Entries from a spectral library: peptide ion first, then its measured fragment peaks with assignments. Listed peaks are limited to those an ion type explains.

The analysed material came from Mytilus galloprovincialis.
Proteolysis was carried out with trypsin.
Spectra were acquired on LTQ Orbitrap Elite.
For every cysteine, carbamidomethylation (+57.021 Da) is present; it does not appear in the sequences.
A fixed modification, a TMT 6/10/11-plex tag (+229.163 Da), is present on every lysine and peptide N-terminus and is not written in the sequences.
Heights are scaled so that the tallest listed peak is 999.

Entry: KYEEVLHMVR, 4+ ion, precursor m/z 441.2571
102.0542|127 imm(E)
110.0710|999 imm(H)
136.0755|243 imm(Y)
158.0922|67 y1-NH3
175.1189|368 y1
203.1213|197 internal MV-CO
223.1556|35 internal LH-CO
230.1701|252 cleaved tag
231.1164|52 internal MV
241.1113|79 internal HM-CO
251.1497|66 internal LH
257.1609|134 y2-NH3
269.1068|151 internal HM
271.6471|91 y4^2
274.1871|208 y2
382.1900|33 internal LHM
388.1993|106 y3-NH3
405.2281|779 y3
525.2601|80 y4-NH3
542.2868|583 y4
554.3257|77 b5^2
655.3717|241 y5
722.4960|65 a2
750.4906|133 b2
851.5378|340 a3
879.5336|571 b3
980.5782|789 a4
1008.5718|960 b4
Conf.: 99%

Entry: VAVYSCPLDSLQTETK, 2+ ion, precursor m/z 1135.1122
133.0430|46 imm(C(cam))
136.0758|49 imm(Y)
230.1701|999 cleaved tag
248.0703|29 internal SC
301.2435|367 a1
326.1711|147 internal PLD
329.2380|575 b1
371.1750|29 internal CPL
372.2809|126 a2
376.2747|164 y1
400.2752|834 b2
413.2039|66 internal PLDS
471.3480|186 a3
477.3236|226 y2
499.3438|554 b3
606.3668|98 y3
634.4138|62 a4
662.4077|332 b4
707.4122|161 y4
731.4305|42 b5-H2O
749.4378|231 b5
818.4542|79 y5-NH3
835.4749|121 y5
881.4742|165 a6
891.4600|36 b6-H2O
909.4706|131 b6
948.5526|51 y6
1035.5824|137 y7
1234.6259|82 b9
1321.6533|46 b10
1360.7295|95 y10
Conf.: 99%